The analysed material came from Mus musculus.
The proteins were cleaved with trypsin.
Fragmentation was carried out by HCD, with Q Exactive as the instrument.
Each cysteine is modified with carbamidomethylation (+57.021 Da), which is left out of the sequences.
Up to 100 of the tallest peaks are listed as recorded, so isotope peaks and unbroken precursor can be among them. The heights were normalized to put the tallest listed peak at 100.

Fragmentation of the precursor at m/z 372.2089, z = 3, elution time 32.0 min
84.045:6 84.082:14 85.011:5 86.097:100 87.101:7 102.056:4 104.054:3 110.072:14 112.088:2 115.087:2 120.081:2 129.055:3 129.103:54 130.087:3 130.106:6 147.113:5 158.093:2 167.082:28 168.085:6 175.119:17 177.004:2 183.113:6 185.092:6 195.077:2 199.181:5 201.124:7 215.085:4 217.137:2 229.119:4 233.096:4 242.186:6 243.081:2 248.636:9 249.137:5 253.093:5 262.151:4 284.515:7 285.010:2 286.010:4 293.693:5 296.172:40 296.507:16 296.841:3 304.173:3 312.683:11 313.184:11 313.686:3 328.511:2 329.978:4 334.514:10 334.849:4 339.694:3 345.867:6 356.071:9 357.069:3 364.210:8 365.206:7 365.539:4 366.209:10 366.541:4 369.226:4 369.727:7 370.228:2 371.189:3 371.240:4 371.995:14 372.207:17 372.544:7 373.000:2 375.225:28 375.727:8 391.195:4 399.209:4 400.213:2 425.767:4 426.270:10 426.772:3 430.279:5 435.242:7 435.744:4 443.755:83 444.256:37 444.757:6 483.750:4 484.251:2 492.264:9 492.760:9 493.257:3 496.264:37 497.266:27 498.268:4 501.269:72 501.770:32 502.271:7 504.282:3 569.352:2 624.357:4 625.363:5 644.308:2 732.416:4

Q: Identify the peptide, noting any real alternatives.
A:
  LDHYRAALR [99%]

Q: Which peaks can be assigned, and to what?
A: y1 175.12; y4 430.28; y5^2 293.69; y6^2 375.23; y7^2 443.76; y7^3 296.17; y8^2 501.27; y8^3 334.51; b2 229.12; y1-NH3 158.09; y5-NH3 569.35; y6-NH3 732.42; y7-NH3^2 435.24; y8-H2O^2 492.26; y8-NH3^2 492.76; a2 201.12; precursor-H2O^3 366.21; precursor^3 372.21; internal-DH 253.09; immonium L/I 86.10; immonium H 110.07; immonium R-NH3 112.09; immonium L/I M+1 87.10; y7^3 M+1 296.51; y7^3 M+2 296.84; y8^3 M+1 334.85; precursor-H2O^3 M+1 366.54; precursor^3 M+1 372.54; y6^2 M+1 375.73; y7-NH3^2 M+1 435.74; y7^2 M+1 444.26; y7^2 M+2 444.76; y8-NH3^2 M+1 493.26; y8^2 M+1 501.77; y8^2 M+2 502.27